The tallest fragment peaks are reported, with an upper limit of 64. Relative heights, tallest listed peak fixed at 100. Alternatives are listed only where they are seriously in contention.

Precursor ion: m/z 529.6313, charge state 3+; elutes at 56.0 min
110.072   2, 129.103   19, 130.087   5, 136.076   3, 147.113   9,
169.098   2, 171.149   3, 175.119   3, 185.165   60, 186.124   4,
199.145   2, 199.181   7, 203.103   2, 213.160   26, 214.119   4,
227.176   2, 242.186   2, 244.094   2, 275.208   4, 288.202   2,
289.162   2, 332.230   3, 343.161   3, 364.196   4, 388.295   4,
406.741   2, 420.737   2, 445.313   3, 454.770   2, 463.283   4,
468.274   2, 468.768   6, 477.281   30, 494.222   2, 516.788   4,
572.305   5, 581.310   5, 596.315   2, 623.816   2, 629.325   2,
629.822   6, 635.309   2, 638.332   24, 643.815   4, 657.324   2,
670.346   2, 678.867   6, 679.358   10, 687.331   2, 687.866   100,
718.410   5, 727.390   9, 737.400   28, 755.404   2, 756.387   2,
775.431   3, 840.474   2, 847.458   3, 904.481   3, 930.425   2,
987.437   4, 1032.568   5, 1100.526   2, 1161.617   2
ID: IVVNEK[Carbamidomethyl]ESQDLKK
Confidence in the match: possible
Could also be: IVVNEKE[Carbamidomethyl]SQDLKK (unlikely); IVVNEKESQDLK[Carbamidomethyl]K (unlikely); IVVNEKESQD[Carbamidomethyl]LKK (unlikely)
Localization is not certain.
Neutral mass: 1585.872 Da
Fragment ions under the best match: y1+ at 147.113, y2+ at 275.208, y3+ at 388.295, y6+ at 718.410, y7+ at 847.458, y8+ at 1032.568, y8++ at 516.788, y9+ at 1161.617, y9++ at 581.310, y10++ at 638.332, y11++ at 687.866, y12++ at 737.400, b2+ at 213.160, y1-H2O+ at 129.103, y1-NH3+ at 130.087, y9-H2O++ at 572.305, y10-H2O++ at 629.325, y10-NH3++ at 629.822, y11-H2O++ at 678.867, y11-NH3++ at 679.358, a2+ at 185.165, internal VV-CO at 171.149, internal VN-CO at 186.124, internal VV at 199.145, internal VN at 214.119, internal LK at 242.186, internal NE at 244.094, internal VNE at 343.161

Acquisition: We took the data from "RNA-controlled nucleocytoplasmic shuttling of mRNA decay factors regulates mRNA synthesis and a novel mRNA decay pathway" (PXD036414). Sampled organism(s): Saccharomyces cerevisiae. Sample details: treatment: anti-FLAG pull-down (bait Xrn1-FLAG); extract: SDS-PAGE in-gel tryptic digest. Digestion of the proteins employed trypsin. Recorded with HCD fragmentation (instrument: Q Exactive).